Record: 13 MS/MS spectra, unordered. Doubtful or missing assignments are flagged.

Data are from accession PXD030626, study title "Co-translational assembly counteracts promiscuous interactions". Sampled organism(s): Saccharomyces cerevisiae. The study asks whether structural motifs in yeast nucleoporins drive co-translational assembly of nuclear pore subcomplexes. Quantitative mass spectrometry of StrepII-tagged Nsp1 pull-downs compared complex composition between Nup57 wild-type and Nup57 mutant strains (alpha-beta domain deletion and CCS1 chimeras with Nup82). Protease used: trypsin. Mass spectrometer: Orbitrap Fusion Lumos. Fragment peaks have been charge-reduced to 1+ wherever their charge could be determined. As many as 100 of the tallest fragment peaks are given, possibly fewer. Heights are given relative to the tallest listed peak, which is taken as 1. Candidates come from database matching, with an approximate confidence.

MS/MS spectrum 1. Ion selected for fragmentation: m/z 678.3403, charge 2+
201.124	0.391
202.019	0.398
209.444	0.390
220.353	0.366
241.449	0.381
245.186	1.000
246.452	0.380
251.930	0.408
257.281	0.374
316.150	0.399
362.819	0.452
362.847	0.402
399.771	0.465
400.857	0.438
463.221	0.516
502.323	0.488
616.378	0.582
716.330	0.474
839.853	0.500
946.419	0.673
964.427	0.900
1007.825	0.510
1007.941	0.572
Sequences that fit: {"LSDSFLDEGFIL": "70%"}
Fragment assignments:
201.12  b2
245.19  y2
316.15  b3
463.22  int. DSFL
946.42  b9-18
964.43  b9

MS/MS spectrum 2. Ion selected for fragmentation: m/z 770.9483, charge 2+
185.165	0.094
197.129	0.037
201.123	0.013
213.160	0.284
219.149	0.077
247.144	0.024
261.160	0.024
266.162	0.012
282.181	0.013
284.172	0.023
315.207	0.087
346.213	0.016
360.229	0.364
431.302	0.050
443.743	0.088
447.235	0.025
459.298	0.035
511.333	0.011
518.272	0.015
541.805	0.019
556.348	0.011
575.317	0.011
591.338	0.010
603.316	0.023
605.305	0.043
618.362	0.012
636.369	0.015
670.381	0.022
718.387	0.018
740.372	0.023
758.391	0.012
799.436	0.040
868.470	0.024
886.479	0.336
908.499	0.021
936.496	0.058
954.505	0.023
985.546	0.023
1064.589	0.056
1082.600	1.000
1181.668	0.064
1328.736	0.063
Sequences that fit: {"VLFVPVPALSAYHK": "99%"}
Fragment assignments:
185.17  a2
197.13  int. VP
201.12  int. LS
213.16  b2
219.15  int. FV-28
247.14  int. FV
261.16  int. LF
266.16  y2-18
282.18  int. PAL
284.17  y2
360.23  b3
431.30  a4
443.74  y8^2+
447.24  y3
459.30  b4
518.27  y4
541.81  y10^2+
556.35  b5
591.34  y11^2+
603.32  int. PALSAY
605.31  y5
718.39  y6
868.47  y8-18
886.48  y8
985.55  y9
1064.59  y10-18
1082.60  y10
1181.67  y11
1328.74  y12

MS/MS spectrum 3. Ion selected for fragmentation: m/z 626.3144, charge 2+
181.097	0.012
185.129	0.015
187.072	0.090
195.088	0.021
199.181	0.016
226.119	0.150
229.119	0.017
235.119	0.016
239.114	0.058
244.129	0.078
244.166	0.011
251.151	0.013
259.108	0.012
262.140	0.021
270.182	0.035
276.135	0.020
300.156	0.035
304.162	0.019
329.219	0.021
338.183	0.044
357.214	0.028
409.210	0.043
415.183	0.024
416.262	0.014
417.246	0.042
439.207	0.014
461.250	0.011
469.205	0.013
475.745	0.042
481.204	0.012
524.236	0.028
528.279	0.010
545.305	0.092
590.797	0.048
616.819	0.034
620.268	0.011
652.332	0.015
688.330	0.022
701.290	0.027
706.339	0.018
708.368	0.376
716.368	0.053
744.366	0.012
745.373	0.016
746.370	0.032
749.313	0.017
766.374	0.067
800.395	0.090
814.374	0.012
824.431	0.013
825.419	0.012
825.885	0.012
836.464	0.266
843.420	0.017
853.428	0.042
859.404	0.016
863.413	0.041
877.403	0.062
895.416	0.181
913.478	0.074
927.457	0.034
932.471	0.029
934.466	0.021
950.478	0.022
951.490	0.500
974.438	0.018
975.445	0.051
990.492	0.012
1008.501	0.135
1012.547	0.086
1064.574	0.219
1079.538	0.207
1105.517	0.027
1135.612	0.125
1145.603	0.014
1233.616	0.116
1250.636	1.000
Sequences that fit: {"ATAIENKDFDK": "99%"}
Fragment assignments:
226.12  b3-18
244.13  b3
262.14  y2
329.22  a4
357.21  b4
409.21  y3
439.21  y7-18^2+
524.24  y4
590.80  y10^2+
652.33  y5
766.37  y6
843.42  b8
877.40  y7-18
895.42  y7
990.49  b9
1008.50  y8
1079.54  y9
1105.52  b10

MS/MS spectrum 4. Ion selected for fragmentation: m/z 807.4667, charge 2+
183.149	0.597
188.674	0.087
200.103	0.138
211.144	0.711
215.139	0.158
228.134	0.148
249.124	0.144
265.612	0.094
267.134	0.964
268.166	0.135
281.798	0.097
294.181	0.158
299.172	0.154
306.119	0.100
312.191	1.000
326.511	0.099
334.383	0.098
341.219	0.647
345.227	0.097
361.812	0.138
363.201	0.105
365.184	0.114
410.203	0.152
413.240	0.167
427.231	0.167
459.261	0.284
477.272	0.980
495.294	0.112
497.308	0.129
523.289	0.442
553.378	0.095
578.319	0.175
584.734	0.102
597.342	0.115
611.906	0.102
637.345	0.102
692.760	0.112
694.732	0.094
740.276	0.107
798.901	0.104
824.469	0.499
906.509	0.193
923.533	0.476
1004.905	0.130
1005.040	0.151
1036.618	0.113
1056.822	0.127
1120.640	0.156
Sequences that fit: {"QAINLGQVVLTPLTF": "99%"}
Fragment assignments:
183.15  int. PL-28
200.10  b2
211.14  int. PL
215.14  int. LT
228.13  int. IN
249.12  y2-18
267.13  y2
294.18  int. LTP-18
299.17  int. AIN
312.19  int. LTP
341.22  int. INL
410.20  b4-17
413.24  int. TPLT
427.23  b4
459.26  y4-18
477.27  y4
523.29  b5-17
578.32  y5
597.34  b6
824.47  b8
906.51  b9-17
923.53  b9
1036.62  b10
1120.64  b11-17

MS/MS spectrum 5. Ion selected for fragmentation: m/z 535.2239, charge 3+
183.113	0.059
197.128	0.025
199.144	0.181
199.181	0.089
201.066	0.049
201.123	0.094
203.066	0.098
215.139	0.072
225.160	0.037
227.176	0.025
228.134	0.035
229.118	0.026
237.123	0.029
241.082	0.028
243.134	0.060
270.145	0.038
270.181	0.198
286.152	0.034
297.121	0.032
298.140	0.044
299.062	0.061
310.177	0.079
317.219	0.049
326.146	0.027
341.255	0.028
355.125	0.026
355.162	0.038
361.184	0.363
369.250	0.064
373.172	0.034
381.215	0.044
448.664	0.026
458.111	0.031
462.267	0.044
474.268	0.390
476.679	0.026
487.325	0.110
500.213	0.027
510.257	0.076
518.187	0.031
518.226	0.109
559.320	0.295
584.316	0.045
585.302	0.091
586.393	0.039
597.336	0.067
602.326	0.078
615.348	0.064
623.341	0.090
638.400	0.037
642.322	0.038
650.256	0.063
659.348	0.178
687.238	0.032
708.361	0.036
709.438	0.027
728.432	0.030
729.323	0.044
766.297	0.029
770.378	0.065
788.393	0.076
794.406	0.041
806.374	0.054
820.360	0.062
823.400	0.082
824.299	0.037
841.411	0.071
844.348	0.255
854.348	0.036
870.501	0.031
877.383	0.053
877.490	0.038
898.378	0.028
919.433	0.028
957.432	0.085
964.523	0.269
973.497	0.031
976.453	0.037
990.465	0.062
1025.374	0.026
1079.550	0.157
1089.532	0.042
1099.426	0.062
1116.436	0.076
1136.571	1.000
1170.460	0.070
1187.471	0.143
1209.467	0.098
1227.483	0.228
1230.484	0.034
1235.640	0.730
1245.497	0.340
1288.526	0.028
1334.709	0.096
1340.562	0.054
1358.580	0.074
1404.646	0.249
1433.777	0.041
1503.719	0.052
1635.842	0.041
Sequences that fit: {"DSITAFQEGQLGER with an iron(III) ion in place of three protons (+52.911 Da) (unlocalised)": "90%"}
Fragment assignments:
203.07  b2
286.15  y2-18
298.14  b3-18
361.18  y3
474.27  y4
584.32  y5-18
585.30  y5-17
602.33  y5
642.32  y6-17
659.35  y6
1116.44  y9
1187.47  y10
1288.53  y11

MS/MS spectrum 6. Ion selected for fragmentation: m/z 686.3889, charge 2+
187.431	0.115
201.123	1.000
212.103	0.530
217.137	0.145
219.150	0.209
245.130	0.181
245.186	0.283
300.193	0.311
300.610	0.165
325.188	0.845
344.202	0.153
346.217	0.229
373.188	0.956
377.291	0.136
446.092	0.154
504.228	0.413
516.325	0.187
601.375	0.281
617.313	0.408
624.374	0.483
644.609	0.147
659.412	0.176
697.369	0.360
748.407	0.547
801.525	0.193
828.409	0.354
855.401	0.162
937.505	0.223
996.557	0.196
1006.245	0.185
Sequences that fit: {"SLVPNIPFQMLL": "85%"}
Fragment assignments:
201.12  b2
245.19  y2
300.19  b3
325.19  int. PNI
373.19  int. PFQ
504.23  int. PFQM
617.31  int. PFQML
624.37  b6
697.37  int. PNIPFQ
748.41  y6
996.56  b9

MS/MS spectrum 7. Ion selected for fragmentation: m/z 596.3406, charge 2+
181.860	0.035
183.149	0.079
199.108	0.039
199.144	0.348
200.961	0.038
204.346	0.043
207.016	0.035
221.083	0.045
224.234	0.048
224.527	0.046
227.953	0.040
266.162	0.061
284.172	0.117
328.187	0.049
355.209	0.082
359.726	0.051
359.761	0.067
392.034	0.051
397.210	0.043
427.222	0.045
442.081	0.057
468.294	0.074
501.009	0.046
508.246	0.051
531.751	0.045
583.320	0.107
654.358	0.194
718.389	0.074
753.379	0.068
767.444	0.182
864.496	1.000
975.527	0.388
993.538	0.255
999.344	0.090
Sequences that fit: {"VVEPLADIAHK": "99%"}
Fragment assignments:
199.14  b2
266.16  y2-18
284.17  y2
328.19  b3
355.21  y3
397.21  int. PLAD
468.29  y4
583.32  y5
654.36  y6
767.44  y7
864.50  y8
975.53  y9-18
993.54  y9

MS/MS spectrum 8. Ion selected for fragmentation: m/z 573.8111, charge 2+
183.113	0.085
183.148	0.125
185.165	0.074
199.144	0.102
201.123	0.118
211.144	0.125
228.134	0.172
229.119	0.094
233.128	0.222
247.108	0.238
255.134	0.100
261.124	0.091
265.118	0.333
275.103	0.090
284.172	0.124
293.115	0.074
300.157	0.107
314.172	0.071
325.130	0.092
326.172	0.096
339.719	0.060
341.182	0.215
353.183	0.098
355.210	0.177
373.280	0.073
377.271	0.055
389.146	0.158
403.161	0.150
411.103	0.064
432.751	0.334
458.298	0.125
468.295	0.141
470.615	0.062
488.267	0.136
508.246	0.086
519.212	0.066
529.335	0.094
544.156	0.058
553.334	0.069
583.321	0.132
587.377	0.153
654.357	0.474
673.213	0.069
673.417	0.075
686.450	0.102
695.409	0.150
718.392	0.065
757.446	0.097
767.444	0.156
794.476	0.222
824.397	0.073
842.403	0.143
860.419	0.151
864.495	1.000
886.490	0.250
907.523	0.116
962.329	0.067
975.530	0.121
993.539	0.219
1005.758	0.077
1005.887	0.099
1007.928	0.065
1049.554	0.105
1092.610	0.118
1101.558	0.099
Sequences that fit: {"PYEEVAPTLK": "80%"}
Fragment assignments:
233.13  a2
261.12  b2
458.30  y4
519.21  b4
529.34  y5
757.45  y7
886.49  y8
1049.55  y9

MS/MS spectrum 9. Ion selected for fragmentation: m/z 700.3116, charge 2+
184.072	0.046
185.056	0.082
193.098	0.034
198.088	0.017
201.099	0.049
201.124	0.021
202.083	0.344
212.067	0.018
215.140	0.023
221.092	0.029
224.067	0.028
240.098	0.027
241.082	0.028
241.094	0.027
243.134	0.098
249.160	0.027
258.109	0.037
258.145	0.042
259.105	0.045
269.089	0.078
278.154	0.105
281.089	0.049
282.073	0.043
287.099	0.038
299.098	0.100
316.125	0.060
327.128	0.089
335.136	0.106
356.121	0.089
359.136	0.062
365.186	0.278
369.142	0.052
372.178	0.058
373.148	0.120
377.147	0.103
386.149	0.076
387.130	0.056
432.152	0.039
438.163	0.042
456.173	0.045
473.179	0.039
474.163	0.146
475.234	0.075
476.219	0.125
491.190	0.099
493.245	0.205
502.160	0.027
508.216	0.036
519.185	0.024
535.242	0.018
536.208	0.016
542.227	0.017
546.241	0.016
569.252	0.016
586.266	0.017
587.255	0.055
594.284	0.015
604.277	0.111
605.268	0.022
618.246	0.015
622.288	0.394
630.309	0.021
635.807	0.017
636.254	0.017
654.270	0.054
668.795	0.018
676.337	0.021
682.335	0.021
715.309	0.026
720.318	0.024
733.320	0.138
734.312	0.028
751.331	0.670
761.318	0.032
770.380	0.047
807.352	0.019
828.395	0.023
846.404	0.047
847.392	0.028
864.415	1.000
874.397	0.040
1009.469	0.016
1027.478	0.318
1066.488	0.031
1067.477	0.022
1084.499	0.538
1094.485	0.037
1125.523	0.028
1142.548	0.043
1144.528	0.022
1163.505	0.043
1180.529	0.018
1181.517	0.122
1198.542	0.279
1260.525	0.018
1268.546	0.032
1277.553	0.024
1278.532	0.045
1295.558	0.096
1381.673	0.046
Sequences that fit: {"NSNGYLEEQSMK": "99%"}
Fragment assignments:
184.07  b2-18
185.06  b2-17
193.10  int. GY-28
202.08  b2
215.14  int. LE-28
221.09  int. GY
240.10  int. EQ-18
241.09  int. SNG-18
243.13  int. LE
258.11  int. EQ
259.11  int. SNG
278.15  y2
299.10  b3-17
316.13  b3
335.14  int. NGY
356.12  b4-17
365.19  y3
372.18  int. LEE
373.15  b4
475.23  y4-18
476.22  y4-17
493.25  y4
508.22  a5
519.19  b5-17
535.24  int. YLEE
536.21  b5
604.28  y5-18
622.29  y5
733.32  y6-18
751.33  y6
761.32  b7-17
846.40  y7-18
847.39  y7-17
864.42  y7
1009.47  y8-18
1027.48  y8
1066.49  y9-18
1067.48  y9-17
1084.50  y9
1180.53  y10-18
1181.52  y10-17
1198.54  y10
1268.55  y11-17

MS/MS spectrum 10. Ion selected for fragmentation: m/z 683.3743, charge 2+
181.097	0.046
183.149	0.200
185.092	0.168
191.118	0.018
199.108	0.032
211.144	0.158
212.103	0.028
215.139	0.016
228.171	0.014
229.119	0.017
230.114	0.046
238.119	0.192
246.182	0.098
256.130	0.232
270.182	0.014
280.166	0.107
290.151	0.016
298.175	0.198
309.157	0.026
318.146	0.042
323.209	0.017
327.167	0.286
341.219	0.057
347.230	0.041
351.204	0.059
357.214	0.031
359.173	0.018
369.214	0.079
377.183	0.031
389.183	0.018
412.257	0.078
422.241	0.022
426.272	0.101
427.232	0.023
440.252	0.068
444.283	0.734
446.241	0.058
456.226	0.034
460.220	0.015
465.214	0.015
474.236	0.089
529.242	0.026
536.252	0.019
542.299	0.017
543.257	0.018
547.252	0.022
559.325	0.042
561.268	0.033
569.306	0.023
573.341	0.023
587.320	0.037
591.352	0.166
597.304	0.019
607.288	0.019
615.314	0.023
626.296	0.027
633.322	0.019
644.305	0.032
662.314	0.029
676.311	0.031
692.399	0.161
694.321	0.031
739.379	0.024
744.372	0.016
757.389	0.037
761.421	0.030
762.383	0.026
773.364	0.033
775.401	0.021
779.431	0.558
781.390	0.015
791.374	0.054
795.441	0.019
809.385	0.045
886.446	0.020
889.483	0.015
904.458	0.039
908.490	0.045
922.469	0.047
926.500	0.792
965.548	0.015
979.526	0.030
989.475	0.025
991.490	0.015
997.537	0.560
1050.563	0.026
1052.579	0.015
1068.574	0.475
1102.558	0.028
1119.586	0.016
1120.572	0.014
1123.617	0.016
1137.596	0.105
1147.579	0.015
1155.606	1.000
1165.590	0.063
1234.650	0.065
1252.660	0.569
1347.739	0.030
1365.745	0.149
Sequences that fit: {"LPSAAFSTFPTVK": "99%"}
Fragment assignments:
181.10  int. PT-18
183.15  a2
185.09  int. PS
199.11  int. PT
211.14  b2
212.10  int. SAA-18
228.17  y2-18
230.11  int. SAA
238.12  int. PSA-18
246.18  y2
256.13  int. PSA
270.18  a3
280.17  b3-18
290.15  int. AAF
298.18  b3
327.17  int. PSAA
341.22  a4
347.23  y3
351.20  b4-18
369.21  b4
377.18  int. SAAF
412.26  a5
422.24  b5-18
426.27  y4-18
440.25  b5
444.28  y4
474.24  int. PSAAF
559.33  a6
561.27  int. PSAAFS
569.31  b6-18
573.34  y5-18
587.32  b6
591.35  y5
692.40  y6
757.39  b8-18
761.42  y7-18
775.40  b8
779.43  y7
904.46  b9-18
908.49  y8-18
922.47  b9
926.50  y8
979.53  y9-18
997.54  y9
1050.56  y10-18
1068.57  y10
1102.56  b11-18
1120.57  b11
1137.60  y11-18
1155.61  y11
1234.65  y12-18
1252.66  y12
1365.75  parent

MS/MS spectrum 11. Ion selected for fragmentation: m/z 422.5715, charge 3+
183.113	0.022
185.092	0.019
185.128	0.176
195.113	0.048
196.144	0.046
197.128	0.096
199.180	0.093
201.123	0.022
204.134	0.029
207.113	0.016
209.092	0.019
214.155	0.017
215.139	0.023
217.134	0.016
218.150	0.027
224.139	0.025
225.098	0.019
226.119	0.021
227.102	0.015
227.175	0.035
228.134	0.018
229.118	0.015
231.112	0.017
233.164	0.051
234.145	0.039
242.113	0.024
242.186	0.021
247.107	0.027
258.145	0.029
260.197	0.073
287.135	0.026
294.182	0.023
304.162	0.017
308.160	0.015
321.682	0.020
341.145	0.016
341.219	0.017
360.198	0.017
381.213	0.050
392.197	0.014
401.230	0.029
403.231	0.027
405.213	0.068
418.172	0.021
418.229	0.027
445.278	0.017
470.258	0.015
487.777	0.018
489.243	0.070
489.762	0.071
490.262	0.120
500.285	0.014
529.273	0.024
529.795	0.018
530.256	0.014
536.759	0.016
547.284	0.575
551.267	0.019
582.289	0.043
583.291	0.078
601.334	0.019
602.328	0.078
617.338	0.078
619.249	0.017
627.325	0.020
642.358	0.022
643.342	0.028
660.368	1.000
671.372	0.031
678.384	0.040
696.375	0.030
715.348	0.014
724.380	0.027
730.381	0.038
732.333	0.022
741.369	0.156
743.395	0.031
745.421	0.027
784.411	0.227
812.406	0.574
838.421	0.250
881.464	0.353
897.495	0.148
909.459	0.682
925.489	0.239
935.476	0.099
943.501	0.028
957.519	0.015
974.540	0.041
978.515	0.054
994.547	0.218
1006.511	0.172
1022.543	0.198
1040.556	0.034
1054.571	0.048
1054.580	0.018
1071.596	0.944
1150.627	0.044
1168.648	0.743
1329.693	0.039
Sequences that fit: {"PPPFRPENAIK": "99%"}
Fragment assignments:
195.11  b2
242.19  y2-18
260.20  y2
341.15  int. PEN
401.23  int. PFR
445.28  y4
487.78  y8^2+
627.33  int. PFRPE
671.37  y6
724.38  int. PPFRPE
741.37  int. PFRPEN
935.48  b8
957.52  y8-17
974.54  y8
978.52  a9
1006.51  b9
1054.57  y9-17
1071.60  y9
1168.65  y10

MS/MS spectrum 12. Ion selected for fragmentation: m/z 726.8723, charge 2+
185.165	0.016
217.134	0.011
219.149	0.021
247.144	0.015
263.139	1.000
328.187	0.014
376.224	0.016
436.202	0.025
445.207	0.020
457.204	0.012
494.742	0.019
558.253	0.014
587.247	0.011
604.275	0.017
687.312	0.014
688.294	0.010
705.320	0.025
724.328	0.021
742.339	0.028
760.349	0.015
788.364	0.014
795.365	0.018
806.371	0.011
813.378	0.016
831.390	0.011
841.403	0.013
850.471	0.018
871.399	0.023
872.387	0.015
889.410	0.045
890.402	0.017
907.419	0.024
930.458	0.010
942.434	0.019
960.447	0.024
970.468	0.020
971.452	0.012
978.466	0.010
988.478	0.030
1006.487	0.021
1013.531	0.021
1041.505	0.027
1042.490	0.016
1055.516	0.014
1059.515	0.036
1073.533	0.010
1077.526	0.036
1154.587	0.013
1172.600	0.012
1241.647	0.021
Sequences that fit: {"FVGGNETTTVAIPF": "99%"}
Fragment assignments:
219.15  a2
247.14  b2
263.14  y2
376.22  y3
587.25  b6-17
604.28  b6
687.31  b7-18
688.29  b7-17
705.32  b7
788.36  b8-18
806.37  b8
889.41  b9-18
907.42  b9
988.48  b10-18
1006.49  b10
1059.52  b11-18
1077.53  b11
1172.60  b12-18

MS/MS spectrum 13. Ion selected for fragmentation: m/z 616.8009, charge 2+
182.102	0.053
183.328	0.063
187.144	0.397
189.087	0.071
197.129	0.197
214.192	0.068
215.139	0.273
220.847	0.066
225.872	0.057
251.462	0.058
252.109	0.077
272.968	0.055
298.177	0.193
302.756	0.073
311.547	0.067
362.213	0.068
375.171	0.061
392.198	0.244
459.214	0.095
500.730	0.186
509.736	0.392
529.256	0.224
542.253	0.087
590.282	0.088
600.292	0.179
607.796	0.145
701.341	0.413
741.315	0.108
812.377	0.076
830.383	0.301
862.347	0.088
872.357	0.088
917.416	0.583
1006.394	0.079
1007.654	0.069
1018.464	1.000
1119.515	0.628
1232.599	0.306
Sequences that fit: {"LTTSETAHNMK": "99%"}
Fragment assignments:
187.14  a2
189.09  int. TS
197.13  b2-18
215.14  b2
252.11  int. HN
298.18  b3-18
375.17  y3-17
392.20  y3
459.21  y8^2+
500.73  y9-18^2+
509.74  y9^2+
529.26  y4
600.29  y5
607.80  parent-18^2+
701.34  y6
812.38  y7-18
830.38  y7
917.42  y8
1018.46  y9
1119.52  y10
1232.60  parent